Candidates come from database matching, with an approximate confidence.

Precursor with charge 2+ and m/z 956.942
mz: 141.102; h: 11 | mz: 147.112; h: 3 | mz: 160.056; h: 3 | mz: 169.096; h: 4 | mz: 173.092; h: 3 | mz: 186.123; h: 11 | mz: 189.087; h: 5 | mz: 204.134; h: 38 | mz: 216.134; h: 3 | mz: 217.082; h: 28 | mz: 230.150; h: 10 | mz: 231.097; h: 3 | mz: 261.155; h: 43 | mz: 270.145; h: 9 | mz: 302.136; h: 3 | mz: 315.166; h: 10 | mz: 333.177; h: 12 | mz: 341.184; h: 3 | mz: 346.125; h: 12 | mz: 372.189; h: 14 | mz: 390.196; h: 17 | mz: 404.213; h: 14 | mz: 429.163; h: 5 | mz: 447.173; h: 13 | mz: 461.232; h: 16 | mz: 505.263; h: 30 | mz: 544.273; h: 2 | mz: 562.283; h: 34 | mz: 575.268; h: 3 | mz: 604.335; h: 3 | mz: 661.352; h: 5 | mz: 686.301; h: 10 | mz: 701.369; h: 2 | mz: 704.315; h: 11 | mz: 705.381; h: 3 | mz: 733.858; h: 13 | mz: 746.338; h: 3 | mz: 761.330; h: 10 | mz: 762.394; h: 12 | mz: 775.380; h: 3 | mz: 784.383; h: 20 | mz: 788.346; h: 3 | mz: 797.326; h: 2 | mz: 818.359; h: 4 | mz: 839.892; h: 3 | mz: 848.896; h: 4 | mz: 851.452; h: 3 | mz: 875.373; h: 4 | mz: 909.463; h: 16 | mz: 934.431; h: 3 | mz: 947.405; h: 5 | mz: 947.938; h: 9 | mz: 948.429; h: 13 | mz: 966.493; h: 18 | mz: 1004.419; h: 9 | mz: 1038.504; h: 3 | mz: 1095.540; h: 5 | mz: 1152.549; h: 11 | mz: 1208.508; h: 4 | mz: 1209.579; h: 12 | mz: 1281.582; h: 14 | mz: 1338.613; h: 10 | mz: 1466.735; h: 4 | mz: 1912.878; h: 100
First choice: SEETKENEGFTVTAE[Carbamidomethyl]GK
How sure: low
Alternative assignments: SEETKENEGFTVTAEGK[Carbamidomethyl] - very low
Same sequence; the site is what is uncertain.
Precursor neutral mass: 1911.869 Da
Fragment assignments for the leading candidate: 147.112 = y1+, 173.092 = TA internal, 186.123 = y2-H2O+, 189.087 = a2+, 204.134 = y2+, 217.082 = b2+, 230.150 = TK internal, 231.097 = ET internal, 346.125 = b3+, 372.189 = y3-H2O+, 390.196 = y3+, 429.163 = b4-H2O+, 447.173 = b4+, 461.232 = y4+, 544.273 = y5-H2O+, 562.283 = y5+, 575.268 = b5+, 661.352 = y6+, 686.301 = b6-H2O+, 704.315 = b6+, 733.858 = y13++, 762.394 = y7+, 775.380 = y14-H2O++, 784.383 = y14++, 818.359 = b7+, 839.892 = y15-H2O++, 848.896 = y15++, 875.373 = b16-NH3++, 909.463 = y8+, 947.405 = b8+, 947.938 = precursor-H2O++, 948.429 = precursor-NH3++, 966.493 = y9+, 1004.419 = b9+, 1095.540 = y10+, 1209.579 = y11+, 1338.613 = y12+, 1466.735 = y13+, 1912.878 = precursor+

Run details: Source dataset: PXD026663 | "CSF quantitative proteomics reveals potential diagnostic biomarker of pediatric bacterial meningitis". Species: Homo sapiens. Conditions of this sample: material: cerebrospinal fluid. The peptides result from digestion with trypsin. Instrument: Q Exactive. The peak lists were processed by MaxQuant, which moves fragments of known charge to their 1+ m/z.